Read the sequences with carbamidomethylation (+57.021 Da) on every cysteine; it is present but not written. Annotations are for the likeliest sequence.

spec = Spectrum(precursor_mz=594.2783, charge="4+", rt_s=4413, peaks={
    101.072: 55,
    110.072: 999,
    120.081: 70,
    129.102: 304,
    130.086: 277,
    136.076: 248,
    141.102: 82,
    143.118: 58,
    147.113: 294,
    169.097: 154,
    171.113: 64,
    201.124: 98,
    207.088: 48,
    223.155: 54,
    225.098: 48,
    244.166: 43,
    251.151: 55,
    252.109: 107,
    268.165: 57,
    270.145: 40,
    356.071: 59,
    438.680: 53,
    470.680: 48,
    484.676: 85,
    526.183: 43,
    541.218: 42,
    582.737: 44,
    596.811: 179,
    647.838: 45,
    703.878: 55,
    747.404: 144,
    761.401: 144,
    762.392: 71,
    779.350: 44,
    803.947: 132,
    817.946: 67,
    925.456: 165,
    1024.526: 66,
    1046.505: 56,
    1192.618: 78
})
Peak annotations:
- 147.113: y1
- 762.392: y6
- 925.456: y7
- 1024.526: y8
- 1192.618: y10
- 596.811: y10²⁺
- 703.878: y12²⁺
- 252.109: b2
- 526.183: b4
- 484.676: b8²⁺
- 541.218: b9²⁺
- 129.102: y1-H2O
- 130.086: y1-NH3
- 582.737: b10-H2O²⁺
- 141.102: int(PA-CO)
- 143.118: int(AV-CO)
- 169.097: int(PA)
- 171.113: int(AV)
- 207.088: int(SH-H2O)
- 223.155: int(HL-CO)
- 225.098: int(SH)
- 251.151: int(HL)
- 268.165: int(PAV)
- 270.145: int(TPA)
- 110.072: imm H
- 136.076: imm Y
Peptide matches:
- HNNCM(ox)ASHLTPAVYARLCDK (prob. 0.90)
Modifications: oxidation on M5
Mass error: +2.7 ppm
Explained intensity: 78%
Bond coverage: 9 of 19
From protein: Creatine kinase U-type, mitochondrial (Ckmt1, P30275)
Position in protein: 60-79
Species: Mus musculus
Neutral mass: 2373.084 Da
Residues whose order the peaks leave open: H1-N2, N3-C4, M5-H8, P11-A12, A15-D19

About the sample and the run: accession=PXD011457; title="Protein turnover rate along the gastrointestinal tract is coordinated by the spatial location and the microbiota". The biological source of the sample is Mus musculus. Sample conditions: fraction: SAX fraction pH 11. The enzyme used for digestion was trypsin. Fragmentation was carried out by HCD.